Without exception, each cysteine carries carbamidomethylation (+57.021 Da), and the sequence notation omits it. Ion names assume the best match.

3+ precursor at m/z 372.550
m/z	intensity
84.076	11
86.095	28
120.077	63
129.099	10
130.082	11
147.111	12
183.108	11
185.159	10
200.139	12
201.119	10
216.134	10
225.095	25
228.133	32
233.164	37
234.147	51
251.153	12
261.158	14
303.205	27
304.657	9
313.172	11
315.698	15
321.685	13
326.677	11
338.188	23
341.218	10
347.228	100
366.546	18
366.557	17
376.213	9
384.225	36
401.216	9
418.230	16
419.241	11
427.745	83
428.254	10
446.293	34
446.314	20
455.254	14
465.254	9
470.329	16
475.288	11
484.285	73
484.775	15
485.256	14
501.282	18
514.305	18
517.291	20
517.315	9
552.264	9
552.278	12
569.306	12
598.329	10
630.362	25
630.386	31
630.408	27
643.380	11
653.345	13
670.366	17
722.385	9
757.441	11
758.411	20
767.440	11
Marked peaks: 147.111 (y1); 234.147 (y2); 347.228 (y3); 446.293 (y4); 228.133 (b2); 341.218 (b3); 455.254 (b4); 569.306 (b5); 216.134 (y2-H2O); 643.380 (y6-H2O); 758.411 (y7-NH3); 552.278 (b5-NH3); 200.139 (a2); 366.546 (precursor-H2O^3); 86.095 (imm L/I)
Peptide candidates:
- LNLNNTVLSK: 0.98
Elemental formula: C48H86N14O16
Calculated monoisotopic mass: 1114.6346 Da
Bonds covered: 8 of 9
Protein's organism: Homo sapiens
Order not fixed by the main ion series: L1-N2

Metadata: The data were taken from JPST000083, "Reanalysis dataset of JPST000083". Sample: Homo sapiens. Recorded for this sample: strain: 414C2 induced pluripotent stem cell line; material: cells. enzyme=trypsin. What were the spectra measured on? TripleTOF 5600.